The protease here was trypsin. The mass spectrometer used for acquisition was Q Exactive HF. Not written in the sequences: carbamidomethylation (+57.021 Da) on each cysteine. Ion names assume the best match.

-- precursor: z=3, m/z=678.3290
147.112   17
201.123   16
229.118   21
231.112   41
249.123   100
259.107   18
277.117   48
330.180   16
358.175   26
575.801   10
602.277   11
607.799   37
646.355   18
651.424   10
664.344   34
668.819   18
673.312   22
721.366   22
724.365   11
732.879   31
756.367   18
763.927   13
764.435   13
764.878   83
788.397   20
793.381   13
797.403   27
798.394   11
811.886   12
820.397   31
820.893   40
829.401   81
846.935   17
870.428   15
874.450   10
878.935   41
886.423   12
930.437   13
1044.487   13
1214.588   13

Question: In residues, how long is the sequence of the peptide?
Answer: 17 residues long.

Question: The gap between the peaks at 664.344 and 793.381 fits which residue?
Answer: The residue mass of glutamate (E) is 129.043, which matches the gap of 129.037.

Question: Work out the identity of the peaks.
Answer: 147.112 [y1] | 664.344 [y5] | 793.381 [y6] | 930.437 [y7] | 1044.487 [y8] | 1214.588 [y10] | 607.799 [y10(2+)] | 721.366 [y12(2+)] | 764.878 [y13(2+)] | 829.401 [y14(2+)] | 878.935 [y15(2+)] | 277.117 [b2] | 575.801 [y10-CH4SO(2+)] | 732.879 [y13-CH4SO(2+)] | 756.367 [y13-NH3(2+)] | 797.403 [y14-CH4SO(2+)] | 820.397 [y14-H2O(2+)] | 820.893 [y14-NH3(2+)] | 846.935 [y15-CH4SO(2+)] | 870.428 [y15-NH3(2+)] | 259.107 [b2-H2O] | 358.175 [b3-H2O] | 249.123 [a2] | 201.123 [internal VE-CO] | 229.118 [internal VE]

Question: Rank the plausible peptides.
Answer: EFVESNLGLNHEQNM(ox)KK (prob. 99%)

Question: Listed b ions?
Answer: b2.